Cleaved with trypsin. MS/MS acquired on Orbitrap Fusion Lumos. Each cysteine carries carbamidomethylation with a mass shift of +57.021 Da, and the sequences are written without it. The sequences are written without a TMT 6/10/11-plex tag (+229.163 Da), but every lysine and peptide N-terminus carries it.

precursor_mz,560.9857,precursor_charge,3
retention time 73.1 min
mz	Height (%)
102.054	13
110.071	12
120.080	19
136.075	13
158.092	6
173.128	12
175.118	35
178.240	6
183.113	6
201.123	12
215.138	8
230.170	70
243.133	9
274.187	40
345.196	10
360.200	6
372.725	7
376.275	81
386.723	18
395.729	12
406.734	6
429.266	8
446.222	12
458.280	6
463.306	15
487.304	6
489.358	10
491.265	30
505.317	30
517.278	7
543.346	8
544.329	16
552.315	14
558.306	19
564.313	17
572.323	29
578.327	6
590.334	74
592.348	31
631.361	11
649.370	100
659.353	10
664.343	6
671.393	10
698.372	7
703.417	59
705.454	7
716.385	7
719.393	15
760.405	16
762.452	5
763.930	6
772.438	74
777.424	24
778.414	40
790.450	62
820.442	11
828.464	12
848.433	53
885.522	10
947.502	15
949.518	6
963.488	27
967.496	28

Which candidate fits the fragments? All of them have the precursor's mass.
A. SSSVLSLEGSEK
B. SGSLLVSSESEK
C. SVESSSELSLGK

Final answer: A, SSSVLSLEGSEK. Series b and y, matched ions: 9 for A, 3 for B and 1 for C.

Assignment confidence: high, 99%
Peak annotations: 102.054 [imm. E]; 173.128 [int. LS-CO]; 183.113 [int. LS-H2O]; 201.123 [int. LS]; 215.138 [int. LE-CO]; 230.170 [intact tag]; 243.133 [int. LE]; 376.275 [y1]; 487.304 [y2-H2O]; 491.265 [b3]; 505.317 [y2]; 572.323 [b4-H2O]; 590.334 [b4]; 592.348 [y3]; 631.361 [y4-H2O]; 649.370 [y4]; 703.417 [b5]; 760.405 [y5-H2O]; 762.452 [a6]; 772.438 [b6-H2O]; 778.414 [y5]; 790.450 [b6]; 885.522 [b7-H2O]